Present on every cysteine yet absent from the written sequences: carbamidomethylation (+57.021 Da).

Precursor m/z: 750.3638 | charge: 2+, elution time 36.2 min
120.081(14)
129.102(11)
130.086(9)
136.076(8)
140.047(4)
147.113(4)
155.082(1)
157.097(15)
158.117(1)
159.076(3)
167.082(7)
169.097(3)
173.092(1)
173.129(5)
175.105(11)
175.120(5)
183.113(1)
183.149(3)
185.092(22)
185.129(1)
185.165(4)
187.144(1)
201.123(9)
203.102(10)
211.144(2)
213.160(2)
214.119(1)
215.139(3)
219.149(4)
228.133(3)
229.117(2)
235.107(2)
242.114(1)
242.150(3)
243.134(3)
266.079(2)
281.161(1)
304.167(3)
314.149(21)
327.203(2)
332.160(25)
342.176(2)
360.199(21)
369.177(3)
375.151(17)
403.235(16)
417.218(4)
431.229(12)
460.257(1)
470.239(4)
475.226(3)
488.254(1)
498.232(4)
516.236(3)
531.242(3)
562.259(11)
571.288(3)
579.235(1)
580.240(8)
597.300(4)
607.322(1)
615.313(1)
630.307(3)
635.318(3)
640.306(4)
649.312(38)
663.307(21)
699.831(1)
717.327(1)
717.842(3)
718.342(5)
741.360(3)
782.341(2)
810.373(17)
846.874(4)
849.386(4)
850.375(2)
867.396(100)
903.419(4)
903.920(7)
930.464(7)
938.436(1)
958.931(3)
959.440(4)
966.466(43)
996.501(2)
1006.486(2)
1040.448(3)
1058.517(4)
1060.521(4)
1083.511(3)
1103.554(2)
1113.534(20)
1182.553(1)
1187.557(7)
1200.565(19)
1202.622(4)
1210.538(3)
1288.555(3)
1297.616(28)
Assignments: [(175.12, "y1 +R"), (360.20, "y3 +GQ"), (475.23, "y4 +D"), (562.26, "y5 +S"), (663.31, "y6 +T"), (810.37, "y7 +F"), (867.40, "y8 +G"), (966.47, "y9 +V"), (1113.53, "y10 +F"), (1200.57, "y11 +S"), (1297.62, "y12 +P"), (649.31, "y12^2"), (699.83, "y13^2 +T"), (203.10, "b2 +TT"), (849.39, "y8-18"), (850.38, "y8-17"), (1182.55, "y11-18"), (640.31, "y12-18^2"), (185.09, "b2-18"), (369.18, "b4-18"), (615.31, "b6-18"), (741.36, "precursor-18^2"), (129.10, "int VG-28"), (157.10, "int VG"), (235.11, "int SF"), (304.17, "int FVG"), (314.15, "int PSF-18"), (332.16, "int PSF"), (431.23, "int PSFV"), (488.25, "int PSFVG"), (635.32, "int PSFVGF"), (120.08, "Imm-F")]
Assignment: TTPSFVGFTSDGQR
Probability correct: 0.99
Alternative assignments: none close
Modified residues: none
Monoisotopic mass: 1498.7052 Da
Mass error: +5.2 ppm
Matched intensity: 65%
Bonds covered: 12 of 13
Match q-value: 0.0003

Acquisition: Cleaved with trypsin. Fragmentation: HCD.